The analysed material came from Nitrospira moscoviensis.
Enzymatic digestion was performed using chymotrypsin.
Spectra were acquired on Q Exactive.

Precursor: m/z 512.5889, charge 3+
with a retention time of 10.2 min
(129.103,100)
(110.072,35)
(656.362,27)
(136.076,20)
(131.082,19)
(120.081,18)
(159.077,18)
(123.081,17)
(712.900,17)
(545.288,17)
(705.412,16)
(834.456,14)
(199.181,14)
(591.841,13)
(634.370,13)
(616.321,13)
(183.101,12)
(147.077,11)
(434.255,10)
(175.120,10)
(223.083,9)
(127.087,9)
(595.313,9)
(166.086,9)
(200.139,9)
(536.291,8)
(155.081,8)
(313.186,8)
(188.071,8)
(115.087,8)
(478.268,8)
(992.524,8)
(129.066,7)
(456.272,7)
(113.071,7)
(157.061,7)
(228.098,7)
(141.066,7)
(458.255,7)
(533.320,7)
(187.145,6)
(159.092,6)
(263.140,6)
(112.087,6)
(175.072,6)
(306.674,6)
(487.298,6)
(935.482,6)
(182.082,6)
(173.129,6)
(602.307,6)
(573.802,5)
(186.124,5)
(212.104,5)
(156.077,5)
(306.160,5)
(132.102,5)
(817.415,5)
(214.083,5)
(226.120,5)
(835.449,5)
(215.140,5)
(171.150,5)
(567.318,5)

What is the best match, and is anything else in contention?
  ASSSGGPGTEATVKMR (0.99)

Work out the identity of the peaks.
ion	m/z
a2	131.082
b2	159.077
y10(2+)	545.288
y6	705.412
y7	834.456
y5	634.370
y3	434.255
y1	175.120
y10-H2O(2+)	536.291
y9	992.524
b3-H2O	228.098
b2-H2O	141.066
y4	533.320
immonium R-NH3	112.087
y8	935.482
y12(2+)	602.307
y11(2+)	573.802
int. GGP	212.104
y2	306.160
y7-NH3	817.415

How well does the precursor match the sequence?
From the calculated m/z, 512.5876, an error of +2.5 ppm follows.

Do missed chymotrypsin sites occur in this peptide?
It has none.

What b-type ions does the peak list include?
b2.

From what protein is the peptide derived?
Putative Vitamin B12 transporter BtuB (NITMOv2_1830, A0A0K2GBC1), residues 90 to 105.